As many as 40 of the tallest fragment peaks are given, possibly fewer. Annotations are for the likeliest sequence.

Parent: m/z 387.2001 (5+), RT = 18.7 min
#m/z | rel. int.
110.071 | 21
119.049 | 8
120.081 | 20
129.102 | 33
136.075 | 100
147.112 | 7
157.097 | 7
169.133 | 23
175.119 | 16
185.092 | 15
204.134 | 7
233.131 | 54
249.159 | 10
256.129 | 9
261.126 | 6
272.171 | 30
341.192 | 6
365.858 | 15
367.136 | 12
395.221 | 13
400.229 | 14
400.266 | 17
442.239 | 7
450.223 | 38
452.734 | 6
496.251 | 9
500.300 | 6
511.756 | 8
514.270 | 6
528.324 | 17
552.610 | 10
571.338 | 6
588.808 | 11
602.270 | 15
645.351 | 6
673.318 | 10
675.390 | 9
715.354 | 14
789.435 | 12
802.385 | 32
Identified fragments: {"y1": 175.119, "y2": 272.171, "y3": 400.266, "y4": 528.324, "y5": 675.390, "y6": 789.435, "y6++": 395.221, "y7++": 452.734, "y8++": 496.251, "y10++": 588.808, "y11++": 645.351, "y13+++": 514.270, "y14+++": 552.610, "a2": 249.159, "DNH internal": 367.136, "immonium H": 110.071, "immonium F": 120.081, "immonium Y": 136.075}
Plausible peptides:
#1 LYDNHLGKSN[+0.9840]NFQKPR (confidence 98%)
Mods: deamidation on N10
Share of listed intensity explained: 49%
Backbone bonds with an ion: 12 of 15
Source protein: Myosin-6 (MYH6, P13533)
Protein positions: 553-568
Order not fixed by the main ion series: L1-Y2, N4-H5, G7-K8

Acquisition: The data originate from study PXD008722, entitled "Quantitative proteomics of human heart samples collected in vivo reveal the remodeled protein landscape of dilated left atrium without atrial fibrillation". Organism of origin: Homo sapiens. Sample details: material: right atrium biopsy; clinical group: mitral valve regurgitation; fraction: 3. Cleavage enzyme: trypsin. Fragmentation was carried out by HCD, with Q Exactive as the instrument.